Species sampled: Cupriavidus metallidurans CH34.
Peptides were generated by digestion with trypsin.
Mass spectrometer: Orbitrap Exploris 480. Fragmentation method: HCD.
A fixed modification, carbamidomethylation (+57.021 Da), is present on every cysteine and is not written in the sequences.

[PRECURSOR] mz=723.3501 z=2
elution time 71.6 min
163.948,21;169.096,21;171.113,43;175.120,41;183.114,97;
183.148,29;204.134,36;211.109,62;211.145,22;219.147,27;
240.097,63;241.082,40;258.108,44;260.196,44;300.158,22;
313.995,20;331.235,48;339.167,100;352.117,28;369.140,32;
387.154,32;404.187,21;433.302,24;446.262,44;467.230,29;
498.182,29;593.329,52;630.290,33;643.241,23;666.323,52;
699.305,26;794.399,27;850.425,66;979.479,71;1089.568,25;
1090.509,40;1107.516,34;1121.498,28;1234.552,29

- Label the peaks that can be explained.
  260.196  y2+
331.235  y3+
446.262  y4+
593.329  y5+
850.425  y7+
979.479  y8+
1107.516  y9+
211.109  b2+
339.167  b3+
467.230  b4+
1090.509  y9-NH3+
183.114  a2+
240.097  internal QE-H2O
258.108  internal QE
300.158  internal DAI
369.140  internal QEE-H2O
387.154  internal QEE

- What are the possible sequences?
  [Gln->pyro-Glu]-QVQQEEQFDAIK
ID confidence: 0.99

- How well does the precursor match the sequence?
  theoretical_mz=723.3490; error=+1.5 ppm.

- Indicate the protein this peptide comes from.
  DNA-directed RNA polymerase subunit beta' (rpoC, Q1LI21), residues 10 to 21.

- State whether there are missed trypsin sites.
  No site was missed.

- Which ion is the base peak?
  The ion b3+ accounts for m/z 339.167: the first 3 residues (QVQ), charge 1+.